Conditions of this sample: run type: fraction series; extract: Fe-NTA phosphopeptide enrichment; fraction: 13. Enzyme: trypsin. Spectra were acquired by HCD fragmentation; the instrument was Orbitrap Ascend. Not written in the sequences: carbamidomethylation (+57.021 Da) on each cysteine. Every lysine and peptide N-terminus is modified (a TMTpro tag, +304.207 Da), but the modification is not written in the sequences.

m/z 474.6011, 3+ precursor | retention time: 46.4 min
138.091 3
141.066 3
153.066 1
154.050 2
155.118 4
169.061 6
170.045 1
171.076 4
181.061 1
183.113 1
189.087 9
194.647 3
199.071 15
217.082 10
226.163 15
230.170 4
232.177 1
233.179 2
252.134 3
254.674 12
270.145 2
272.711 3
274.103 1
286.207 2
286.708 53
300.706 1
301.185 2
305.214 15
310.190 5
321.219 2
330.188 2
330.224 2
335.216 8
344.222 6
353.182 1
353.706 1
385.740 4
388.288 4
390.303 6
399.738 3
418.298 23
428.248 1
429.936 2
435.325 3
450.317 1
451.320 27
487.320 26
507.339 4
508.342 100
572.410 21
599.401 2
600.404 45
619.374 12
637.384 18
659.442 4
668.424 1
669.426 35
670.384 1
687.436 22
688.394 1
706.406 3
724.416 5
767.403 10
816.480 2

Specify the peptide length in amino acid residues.
A total of 7 residues.

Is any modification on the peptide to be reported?
Yes, it is modified: phosphorylation on S2.

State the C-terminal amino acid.
K, lysine.

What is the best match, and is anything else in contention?
- LS[+79.9663]LSEGK (prob. 99%)

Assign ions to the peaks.
508.34 y2 | 600.40 b3-98 | 451.32 y1 | 487.32 b2-98 | 418.30 b1 | 687.44 b4-98 | 637.38 y3 | 199.07 internal SE-18 | 305.21 cleaved tag | 226.16 y1^2 | 619.37 y3-18 | 254.67 y2^2 | 767.40 b4-18 | 217.08 internal SE | 189.09 internal SE-28 | 390.30 a1 | 310.19 y3-18^2 | 724.42 y4 | 706.41 y4-18 | 816.48 b5-98 | 274.10 internal SEG | 353.71 y4-18^2 | 670.38 a3

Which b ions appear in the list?
b1.